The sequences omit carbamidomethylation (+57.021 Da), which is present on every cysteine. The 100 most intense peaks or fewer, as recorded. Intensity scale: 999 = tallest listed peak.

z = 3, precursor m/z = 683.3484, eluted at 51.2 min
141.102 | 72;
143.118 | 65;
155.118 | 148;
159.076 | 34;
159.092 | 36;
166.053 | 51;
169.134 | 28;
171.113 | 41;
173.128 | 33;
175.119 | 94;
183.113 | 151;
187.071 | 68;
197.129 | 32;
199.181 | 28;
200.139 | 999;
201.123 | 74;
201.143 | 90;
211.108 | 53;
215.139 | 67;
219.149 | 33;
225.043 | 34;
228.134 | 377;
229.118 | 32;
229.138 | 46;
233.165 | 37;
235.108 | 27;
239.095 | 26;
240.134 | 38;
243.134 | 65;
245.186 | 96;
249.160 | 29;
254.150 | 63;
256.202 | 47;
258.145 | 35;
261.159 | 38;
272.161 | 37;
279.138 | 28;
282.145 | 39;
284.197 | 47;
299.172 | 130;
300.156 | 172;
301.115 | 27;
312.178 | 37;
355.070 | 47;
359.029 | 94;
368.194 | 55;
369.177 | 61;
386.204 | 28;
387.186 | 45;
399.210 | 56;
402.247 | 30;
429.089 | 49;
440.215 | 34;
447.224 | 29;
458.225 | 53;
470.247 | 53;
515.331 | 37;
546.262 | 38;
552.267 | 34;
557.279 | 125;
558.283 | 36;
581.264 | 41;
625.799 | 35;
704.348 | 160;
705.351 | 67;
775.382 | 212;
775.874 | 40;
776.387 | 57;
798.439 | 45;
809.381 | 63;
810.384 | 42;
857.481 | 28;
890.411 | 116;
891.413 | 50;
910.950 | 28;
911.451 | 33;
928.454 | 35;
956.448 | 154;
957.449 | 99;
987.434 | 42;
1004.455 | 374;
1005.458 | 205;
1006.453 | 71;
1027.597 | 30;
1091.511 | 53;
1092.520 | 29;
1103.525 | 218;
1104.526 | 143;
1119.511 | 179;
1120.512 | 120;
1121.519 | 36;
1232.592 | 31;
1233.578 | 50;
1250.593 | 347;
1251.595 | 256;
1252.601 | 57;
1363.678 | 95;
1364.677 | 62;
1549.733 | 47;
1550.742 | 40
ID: NIASLGEIFVNDAFSASHR
Confidence: 0.99
Formula: C90H138N26O29 | Precursor error: +5.4 ppm | Intensity explained: 75% | Bond coverage: 16 of 18 | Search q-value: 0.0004 | Species: Coprothermobacter proteolyticus
Matched peaks: 143.118: internal LG-CO | 159.076: internal AS | 171.113: internal LG | 173.128: internal SL-CO | 175.119: y1+ | 183.113: internal SL-H2O | 187.071: internal GE | 200.139: a2+ | 201.123: internal SL | 201.143: a2+ M+1 | 211.108: b2-NH3+ | 215.139: internal EI-CO | 228.134: b2+ | 229.138: b2+ M+1 | 233.165: internal IF-CO | 235.108: internal FS | 240.134: internal SLG-H2O | 243.134: internal EI | 254.150: internal IAS-H2O | 258.145: internal SLG | 261.159: internal IF | 272.161: internal IAS | 282.145: b3-NH3+ | 299.172: b3+ | 300.156: internal LGE | 301.115: internal NDA | 312.178: y2+ | 368.194: b4-H2O+ | 369.177: b4-NH3+ | 386.204: b4+ | 387.186: internal SLGE | 399.210: y3+ | 447.224: internal GEIF | 470.247: y4+ | 552.267: y10++ | 557.279: y5+ | 558.283: y5+ M+1 | 625.799: y11++ | 704.348: y6+ | 705.351: y6+ M+1 | 775.382: y7+ | 776.387: y7+ M+1 | 798.439: b8+ | 890.411: y8+ | 891.413: y8+ M+1 | 910.950: y17++ | 911.451: y17++ M+1 | 928.454: b18-H2O++ | 987.434: y9-NH3+ | 1004.455: y9+ | 1005.458: y9+ M+1 | 1006.453: y9+ M+2 | 1103.525: y10+ | 1104.526: y10+ M+1 | 1232.592: y11-H2O+ | 1250.593: y11+ | 1251.595: y11+ M+1 | 1252.601: y11+ M+2 | 1363.678: y12+ | 1364.677: y12+ M+1 | 1549.733: y14+ | 1550.742: y14+ M+1

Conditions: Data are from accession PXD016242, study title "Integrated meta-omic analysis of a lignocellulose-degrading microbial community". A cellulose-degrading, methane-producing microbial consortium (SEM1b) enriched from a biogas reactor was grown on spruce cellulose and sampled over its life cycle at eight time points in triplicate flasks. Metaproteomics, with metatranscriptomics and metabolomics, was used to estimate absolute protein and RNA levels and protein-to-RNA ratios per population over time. Sample conditions: organism: SEM1b microbial consortium (Ruminiclostridium thermocellum, Coprothermobacter proteolyticus, Methanothermobacter thermautotrophicus and others); material: cells from culture; medium: spruce cellulose medium; time: 38 h. Digestion protease: trypsin. Fragmentation: HCD; instrument: Q Exactive.